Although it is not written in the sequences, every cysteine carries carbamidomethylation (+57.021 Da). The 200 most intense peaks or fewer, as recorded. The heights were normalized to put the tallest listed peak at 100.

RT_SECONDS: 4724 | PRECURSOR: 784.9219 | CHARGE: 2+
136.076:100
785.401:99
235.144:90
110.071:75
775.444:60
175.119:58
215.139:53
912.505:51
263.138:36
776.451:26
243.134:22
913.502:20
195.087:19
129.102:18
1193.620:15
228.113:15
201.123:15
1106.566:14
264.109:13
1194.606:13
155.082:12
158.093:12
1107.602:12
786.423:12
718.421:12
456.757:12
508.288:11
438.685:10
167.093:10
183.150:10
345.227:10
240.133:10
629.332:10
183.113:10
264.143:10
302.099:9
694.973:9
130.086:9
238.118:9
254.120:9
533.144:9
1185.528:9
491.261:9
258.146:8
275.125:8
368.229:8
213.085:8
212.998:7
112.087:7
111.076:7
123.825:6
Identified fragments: 175.119 is y1 +R; 345.227 is y3 +GL; 508.288 is y4 +Y; 718.421 is y6 +PI; 775.444 is y7 +G; 912.505 is y8 +H; 456.757 is y8²⁺; 1193.620 is y11 +SGH; 263.138 is b2 +YV; 158.093 is y1-NH3; 491.261 is y4-NH3; 235.144 is a2; 155.082 is int GP; 167.093 is int GH-CO; 183.113 is int LS-H2O; 195.087 is int GH; 201.123 is int LS; 240.133 is int LSG-H2O; 258.146 is int LSG; 275.125 is int HH; 110.071 is immonium H; 112.087 is immonium R-NH3; 136.076 is immonium Y; 111.076 is immonium H+i; 264.143 is b2+i; 776.451 is y7+i; 913.502 is y8+i
Sequence: YVLSGHHGPIYGLR [0.99]
Elemental formula: C73H109N21O18
Explained intensity: 64%
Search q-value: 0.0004
Observed mass: 1567.829 Da

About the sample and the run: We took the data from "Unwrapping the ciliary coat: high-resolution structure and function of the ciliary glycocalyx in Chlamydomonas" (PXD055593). Species sampled: Chlamydomonas reinhardtii. Sample details: strain: M32; genotype: wild type; material: isolated cilia. The protease used was trypsin. Which instrument and fragmentation? Q Exactive HF and HCD.